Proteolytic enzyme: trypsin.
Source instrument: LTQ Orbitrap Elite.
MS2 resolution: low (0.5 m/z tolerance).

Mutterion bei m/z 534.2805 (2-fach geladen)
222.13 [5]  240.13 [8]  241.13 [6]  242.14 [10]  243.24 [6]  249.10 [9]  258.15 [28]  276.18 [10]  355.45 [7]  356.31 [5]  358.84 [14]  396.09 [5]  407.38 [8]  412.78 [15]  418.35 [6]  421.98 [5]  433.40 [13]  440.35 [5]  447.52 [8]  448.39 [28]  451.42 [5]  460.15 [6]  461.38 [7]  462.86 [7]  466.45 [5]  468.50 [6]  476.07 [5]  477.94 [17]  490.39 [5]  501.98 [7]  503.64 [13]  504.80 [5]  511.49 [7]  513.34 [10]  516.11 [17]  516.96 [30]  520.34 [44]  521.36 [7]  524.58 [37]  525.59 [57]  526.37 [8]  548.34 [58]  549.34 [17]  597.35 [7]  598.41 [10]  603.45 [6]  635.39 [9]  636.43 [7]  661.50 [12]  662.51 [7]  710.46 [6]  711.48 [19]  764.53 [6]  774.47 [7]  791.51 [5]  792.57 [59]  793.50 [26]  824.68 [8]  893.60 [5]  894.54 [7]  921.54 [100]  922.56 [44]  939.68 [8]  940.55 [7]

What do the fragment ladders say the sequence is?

The precursor sits at m/z 534.2805 with charge 2+, so the neutral mass is 1066.546 Da.

y ladder as read from the C-terminus, with water plus a proton (19.018) as the base:
y2 276.18: +257.16 = tentatively A + W, or C(+57.02) + P, or E + K/Q, or R + T, order unknown
y3 407.38: +131.20 = M
y4 520.34: +112.96 = L/I
y5 635.39: +115.05 = D
y6 791.51: +156.12 = R
MH+ - last y ion: 276.04 = tentatively E + F, or E + M(+15.99), or L/I + Y, order unknown

b fragments, read from the N-terminus, starting with one proton (1.007):
b ion 433.40: +432.39 = an open gap
b ion 548.34: +114.94 = D
b ion 661.50: +113.16 = L/I
b ion 792.57: +131.07 = M
b ion 921.54: +128.97 = E
Between the last b ion and the whole peptide (MH+ - H2O): 128.00 = K/Q

Partial sequence: [gap 276.04]RDLME(K/Q). L is written for L/I.

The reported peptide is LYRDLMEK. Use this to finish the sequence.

- LY: calculated 276.147, observed 276.04
Calculated mass 1066.548 Da; observed 1066.546 Da.

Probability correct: 99%
Peak assignments: 276.18 y2 | 407.38 y3 | 520.34 y4 | 635.39 y5 | 791.51 y6 | 477.94 y7++ | 433.40 b3 | 548.34 b4 | 661.50 b5 | 792.57 b6 | 921.54 b7 | 258.15 y2-H2O | 249.10 a2 | 764.53 a6 | 525.59 parent-H2O++ | 521.36 y4 13C | 549.34 b4 13C | 662.51 b5 13C | 793.50 b6 13C | 922.56 b7 13C